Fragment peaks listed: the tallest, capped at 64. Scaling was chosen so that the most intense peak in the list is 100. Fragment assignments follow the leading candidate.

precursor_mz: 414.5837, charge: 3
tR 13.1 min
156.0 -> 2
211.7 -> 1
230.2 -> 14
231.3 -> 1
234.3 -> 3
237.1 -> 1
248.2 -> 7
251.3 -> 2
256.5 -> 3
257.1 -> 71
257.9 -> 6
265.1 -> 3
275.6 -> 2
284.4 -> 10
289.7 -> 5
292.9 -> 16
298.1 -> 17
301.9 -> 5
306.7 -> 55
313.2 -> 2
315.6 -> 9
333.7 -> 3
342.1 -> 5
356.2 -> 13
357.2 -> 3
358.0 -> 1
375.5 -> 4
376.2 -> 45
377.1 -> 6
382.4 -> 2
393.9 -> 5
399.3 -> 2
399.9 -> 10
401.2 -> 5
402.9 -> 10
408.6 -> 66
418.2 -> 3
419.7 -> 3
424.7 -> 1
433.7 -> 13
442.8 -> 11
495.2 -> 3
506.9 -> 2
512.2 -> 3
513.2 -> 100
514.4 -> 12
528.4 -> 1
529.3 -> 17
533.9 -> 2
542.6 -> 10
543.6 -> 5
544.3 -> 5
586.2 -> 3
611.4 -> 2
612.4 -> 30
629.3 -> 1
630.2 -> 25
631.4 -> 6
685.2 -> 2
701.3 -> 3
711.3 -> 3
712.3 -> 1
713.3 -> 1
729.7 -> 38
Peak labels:
y1 376.2
y2 513.2
y2^2 257.1
y3 612.4
b2 401.2
b3 529.3
b4 630.2
b4^2 315.6
b6^2 433.7
b3-NH3 512.2
b5-H2O^2 356.2
b4-H2O^2 or y3^2 306.7
parent-H2O^3 408.6
y1 M+1 377.1
y2 M+1 514.4
b4 M+1 631.4
Match: [+229.1629]-GNQTVHK[+229.1629]
How sure: 99%
Modified residues: a TMT 6/10/11-plex tag on the N-terminus and a TMT 6/10/11-plex tag on K7; Chemical formula: C48[13C]8H94N14[15N]2O15; Precursor error: -0.1 ppm; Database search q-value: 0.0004; Source protein: Glutaminase kidney isoform, mitochondrial (Gls, D3Z7P3); Neutral mass: 1240.729 Da; Order taken from the database: G1-N2

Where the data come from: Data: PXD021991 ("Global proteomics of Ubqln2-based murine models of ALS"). Organisms in this study: Homo sapiens and Mus musculus. Digestion was done with trypsin. Fragmentation | CID. Fragment masses are of low resolution, good to about 0.5 m/z.